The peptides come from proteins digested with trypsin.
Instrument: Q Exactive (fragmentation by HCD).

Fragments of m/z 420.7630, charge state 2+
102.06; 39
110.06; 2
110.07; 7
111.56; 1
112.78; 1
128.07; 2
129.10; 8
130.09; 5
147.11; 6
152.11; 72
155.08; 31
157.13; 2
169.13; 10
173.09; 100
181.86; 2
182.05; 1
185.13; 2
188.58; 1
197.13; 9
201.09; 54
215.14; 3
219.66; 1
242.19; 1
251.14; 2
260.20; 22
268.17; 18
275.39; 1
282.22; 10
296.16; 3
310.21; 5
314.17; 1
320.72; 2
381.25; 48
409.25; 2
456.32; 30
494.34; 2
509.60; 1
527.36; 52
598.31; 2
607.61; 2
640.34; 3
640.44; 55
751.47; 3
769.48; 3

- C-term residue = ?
  Lysine, written K.

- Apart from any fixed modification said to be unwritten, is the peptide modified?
  Yes, modified as follows: crotonylation on K5.

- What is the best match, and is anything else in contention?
  AELAK[Crotonyl]LK (secure, 99%)

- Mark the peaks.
  102.06 -> imm. E | 129.10 -> y1-H2O | 130.09 -> y1-NH3 | 147.11 -> y1 | 157.13 -> int LA-CO | 173.09 -> a2 | 185.13 -> int LA | 201.09 -> b2 | 242.19 -> y2-H2O | 260.20 -> y2 | 268.17 -> int AK[Crotonyl] | 282.22 -> int K[Crotonyl]L-CO | 296.16 -> b3-H2O | 310.21 -> int K[Crotonyl]L | 314.17 -> b3 | 320.72 -> y5²⁺ | 381.25 -> int LAK[Crotonyl] | 456.32 -> y3 | 527.36 -> y4 | 640.44 -> y5 | 751.47 -> y6-H2O | 769.48 -> y6